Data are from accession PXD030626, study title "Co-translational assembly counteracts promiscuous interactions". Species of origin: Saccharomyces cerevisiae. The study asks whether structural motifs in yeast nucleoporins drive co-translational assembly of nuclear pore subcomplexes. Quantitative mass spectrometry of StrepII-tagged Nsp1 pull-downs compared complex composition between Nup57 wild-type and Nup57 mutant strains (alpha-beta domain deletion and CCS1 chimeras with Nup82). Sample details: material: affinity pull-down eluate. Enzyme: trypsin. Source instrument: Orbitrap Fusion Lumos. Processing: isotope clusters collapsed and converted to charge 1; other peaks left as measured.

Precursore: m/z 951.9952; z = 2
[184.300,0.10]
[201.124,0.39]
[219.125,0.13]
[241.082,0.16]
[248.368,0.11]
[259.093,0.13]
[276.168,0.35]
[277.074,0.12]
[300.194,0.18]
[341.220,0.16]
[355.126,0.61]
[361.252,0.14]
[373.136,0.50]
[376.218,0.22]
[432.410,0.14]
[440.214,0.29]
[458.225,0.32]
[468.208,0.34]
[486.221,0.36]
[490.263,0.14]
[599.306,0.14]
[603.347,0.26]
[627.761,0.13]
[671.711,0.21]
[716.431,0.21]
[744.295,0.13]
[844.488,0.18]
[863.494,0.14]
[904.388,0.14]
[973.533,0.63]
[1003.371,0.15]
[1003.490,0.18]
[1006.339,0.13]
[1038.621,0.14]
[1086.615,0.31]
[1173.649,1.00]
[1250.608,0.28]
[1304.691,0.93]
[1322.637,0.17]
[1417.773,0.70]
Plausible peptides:
1. EENILMSIEQLLNGATK: 0.99
Mods: none
Chemical formula: C81H139N21O29S
Error: -0.5 ppm
Share of listed intensity explained: 70%
Bonds covered: 12 of 16
Protein match: Nucleoporin NIC96 (NIC96, P34077)
Protein positions: 118-134
Organism: Saccharomyces cerevisiae
Observed mass: 1901.976 Da
Residues the ladder does not order: G14-K17
Identified fragments:
[184.300,0.10] none
[201.124,0.39] internal SI
[219.125,0.13] none
[241.082,0.16] b2-H2O
[248.368,0.11] none
[259.093,0.13] b2
[276.168,0.35] none
[277.074,0.12] none
[300.194,0.18] none
[341.220,0.16] internal NIL
[355.126,0.61] b3-H2O
[361.252,0.14] none
[373.136,0.50] b3
[376.218,0.22] y4
[432.410,0.14] none
[440.214,0.29] none
[458.225,0.32] a4
[468.208,0.34] b4-H2O
[486.221,0.36] b4
[490.263,0.14] y5
[599.306,0.14] b5
[603.347,0.26] y6
[627.761,0.13] none
[671.711,0.21] none
[716.431,0.21] y7
[744.295,0.13] none
[844.488,0.18] y8
[863.494,0.14] none
[904.388,0.14] none
[973.533,0.63] y9
[1003.371,0.15] none
[1003.490,0.18] none
[1006.339,0.13] none
[1038.621,0.14] none
[1086.615,0.31] y10
[1173.649,1.00] y11
[1250.608,0.28] none
[1304.691,0.93] y12
[1322.637,0.17] none
[1417.773,0.70] y13